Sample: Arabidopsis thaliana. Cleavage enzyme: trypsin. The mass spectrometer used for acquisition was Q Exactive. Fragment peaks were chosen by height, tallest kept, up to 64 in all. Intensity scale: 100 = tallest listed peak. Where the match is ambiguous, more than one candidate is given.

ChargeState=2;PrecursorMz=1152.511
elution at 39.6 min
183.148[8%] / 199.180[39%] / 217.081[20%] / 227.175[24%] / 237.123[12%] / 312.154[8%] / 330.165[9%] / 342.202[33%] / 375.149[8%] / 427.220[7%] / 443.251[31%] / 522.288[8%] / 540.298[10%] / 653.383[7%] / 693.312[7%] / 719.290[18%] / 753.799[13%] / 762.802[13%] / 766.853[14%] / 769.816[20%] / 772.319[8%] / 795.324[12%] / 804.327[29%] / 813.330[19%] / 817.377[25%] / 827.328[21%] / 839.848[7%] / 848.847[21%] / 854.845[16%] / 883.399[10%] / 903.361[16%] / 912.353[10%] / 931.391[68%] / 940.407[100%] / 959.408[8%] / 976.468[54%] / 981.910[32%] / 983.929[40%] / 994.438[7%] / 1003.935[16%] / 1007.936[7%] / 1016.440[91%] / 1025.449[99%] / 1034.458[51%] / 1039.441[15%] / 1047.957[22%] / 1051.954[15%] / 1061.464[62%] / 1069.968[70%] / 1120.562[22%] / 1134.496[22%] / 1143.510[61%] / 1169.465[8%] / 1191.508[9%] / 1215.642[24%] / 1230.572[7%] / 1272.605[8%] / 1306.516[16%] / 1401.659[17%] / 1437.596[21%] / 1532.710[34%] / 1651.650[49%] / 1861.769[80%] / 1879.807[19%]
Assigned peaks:
237.123	y2
772.319	y7
903.361	y8
1169.465	y10
1306.516	y11
1651.650	y14
1861.769	y16
931.391	y16++
981.910	y17++
1039.441	y18++
227.175	b2
342.202	b3
443.251	b4
540.298	b5
653.383	b6
1272.605	b11
1401.659	b12
1532.710	b13
766.853	b13++
817.377	b14++
1879.807	b16
940.407	b16++
983.929	b17++
1034.458	b18++
1069.968	b19++
522.288	b5-H2O
1025.449	b18-H2O++
199.180	a2
1143.510	parent-H2O++
217.081	int. DT
312.154	int. LDT-H2O
330.165	int. LDT
375.149	int. DSTA
427.220	int. LDTP
Ranking: {"LLDTPISEEHHEMTMDSTAF": "secure, 99%"}
Modified residues: none; Formula: C98H150N24O36S2; Theoretical neutral mass: 2303.0086 Da; Matched intensity: 63%; Bond coverage: 15 of 19; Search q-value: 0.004; Neutral mass: 2303.007 Da; Stretches of unproven order: S7-E9, M15-D16